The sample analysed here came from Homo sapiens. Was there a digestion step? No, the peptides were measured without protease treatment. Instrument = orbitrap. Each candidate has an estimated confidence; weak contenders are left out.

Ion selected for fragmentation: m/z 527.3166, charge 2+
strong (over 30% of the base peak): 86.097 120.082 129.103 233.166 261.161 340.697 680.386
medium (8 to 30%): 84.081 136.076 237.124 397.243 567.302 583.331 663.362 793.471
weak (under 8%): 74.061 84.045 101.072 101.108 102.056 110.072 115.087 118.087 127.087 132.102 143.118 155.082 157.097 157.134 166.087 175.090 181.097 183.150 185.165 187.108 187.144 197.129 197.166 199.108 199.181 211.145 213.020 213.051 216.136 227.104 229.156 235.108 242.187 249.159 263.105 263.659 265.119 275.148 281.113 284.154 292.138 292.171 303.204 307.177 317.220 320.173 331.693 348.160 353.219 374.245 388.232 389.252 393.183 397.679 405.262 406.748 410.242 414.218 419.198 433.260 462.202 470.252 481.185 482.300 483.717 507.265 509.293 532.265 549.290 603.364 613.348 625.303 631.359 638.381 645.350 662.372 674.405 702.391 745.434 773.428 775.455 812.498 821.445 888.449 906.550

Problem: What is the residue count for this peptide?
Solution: Residue count: 9.

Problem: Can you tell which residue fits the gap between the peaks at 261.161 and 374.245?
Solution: gap=113.084; residue=leucine or isoleucine (L/I); residue mass=113.084

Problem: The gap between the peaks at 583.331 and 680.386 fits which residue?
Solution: Observed 97.055, residue mass 97.053, matched to proline (P).

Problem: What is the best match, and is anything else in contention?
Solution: FLLPGHTRL
Confidence in the match: near certain
Other contenders: nothing close

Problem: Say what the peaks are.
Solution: y1 132.102; y3 389.252; y4²⁺ 263.659; y5 583.331; y5²⁺ 292.171; y6 680.386; y6²⁺ 340.697; y7 793.471; y7²⁺ 397.243; y8 906.550; b2 261.161; b3 374.245; y6-H2O 662.372; y6-NH3 663.362; y6-H2O²⁺ 331.693; y7-H2O 775.455; y7-H2O²⁺ 388.232; a2 233.166; int(PG-CO) 127.087; int(PG) 155.082; int(LP-CO) 183.150; int(LP) 211.145; int(PGHTR) 549.290; imm. T 74.061; imm. L/I 86.097; imm. H 110.072; imm. F 120.082

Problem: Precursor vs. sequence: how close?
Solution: By calculation the m/z is 527.3138, which means an error of +5.3 ppm.